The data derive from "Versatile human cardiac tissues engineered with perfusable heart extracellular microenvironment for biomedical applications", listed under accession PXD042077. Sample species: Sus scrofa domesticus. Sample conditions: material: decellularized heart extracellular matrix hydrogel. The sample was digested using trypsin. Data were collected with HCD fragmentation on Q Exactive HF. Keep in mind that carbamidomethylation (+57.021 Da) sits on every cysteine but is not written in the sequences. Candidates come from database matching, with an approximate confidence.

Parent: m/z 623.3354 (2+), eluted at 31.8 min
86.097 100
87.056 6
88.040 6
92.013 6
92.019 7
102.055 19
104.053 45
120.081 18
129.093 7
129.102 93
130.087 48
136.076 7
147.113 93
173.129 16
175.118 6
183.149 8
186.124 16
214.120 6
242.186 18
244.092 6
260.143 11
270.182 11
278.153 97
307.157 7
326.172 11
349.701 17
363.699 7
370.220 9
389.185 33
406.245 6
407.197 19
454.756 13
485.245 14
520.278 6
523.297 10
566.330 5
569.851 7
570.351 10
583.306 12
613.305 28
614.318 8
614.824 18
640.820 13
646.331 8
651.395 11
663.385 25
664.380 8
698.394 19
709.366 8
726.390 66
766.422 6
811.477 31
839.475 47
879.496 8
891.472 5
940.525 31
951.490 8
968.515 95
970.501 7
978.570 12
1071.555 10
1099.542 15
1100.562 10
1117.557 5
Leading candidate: NVRDQLIEMK
Reliability: 99%
Modifications: none; Formula: C52H92N16O17S; Calculated monoisotopic mass: 1244.6547 Da; Mass error: +1.2 ppm; Bond coverage: 8 of 9; Measured neutral mass: 1244.656 Da; Residues the ladder does not order: N1-V2
Annotated peaks: 147.113 y1 | 278.153 y2 | 407.197 y3 | 520.278 y4 | 214.120 b2 | 370.220 b3 | 485.245 b4 | 613.305 b5 | 307.157 b5²⁺ | 726.390 b6 | 363.699 b6²⁺ | 839.475 b7 | 968.515 b8 | 129.102 y1-H2O | 130.087 y1-NH3 | 260.143 y2-H2O | 389.185 y3-H2O | 709.366 b6-NH3 | 951.490 b8-NH3 | 87.056 a1 | 186.124 a2 | 698.394 a6 | 811.477 a7 | 940.525 a8 | 614.824 precursor-NH3²⁺ | 244.092 DQ internal | 86.097 L/I immonium | 88.040 D immonium | 102.055 E immonium | 104.053 M immonium